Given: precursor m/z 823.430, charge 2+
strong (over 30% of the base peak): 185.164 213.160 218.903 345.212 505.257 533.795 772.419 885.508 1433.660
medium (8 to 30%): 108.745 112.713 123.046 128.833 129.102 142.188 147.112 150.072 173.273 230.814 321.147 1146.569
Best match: IVSAENM(ox)IGLQEPTK (probable, 90%)
Theoretical neutral mass: 1644.8393 Da
Intensity explained: 53%
Bonds covered: 6 of 14
From protein: Vesicle-fusing ATPase (LOC112278922, A0A2K1L298)
Protein's organism: Physcomitrium patens
Observed mass: 1644.845 Da
Residues whose order the peaks leave open: I1-V2, S3-E5, N6-M7, G9-E12, P13-T14
Fragment assignments: 129.102: y1-H2O+; 147.112: y1+; 185.164: a2+; 213.160: b2+; 345.212: y3+; 772.419: y7+; 885.508: y8+; 1146.569: y10+

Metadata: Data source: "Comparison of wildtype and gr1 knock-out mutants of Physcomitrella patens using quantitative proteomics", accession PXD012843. The sample derives from Physcomitrium patens. The proteins had been digested by trypsin. The fragmentation method was HCD, and the measurements were made on Q Exactive.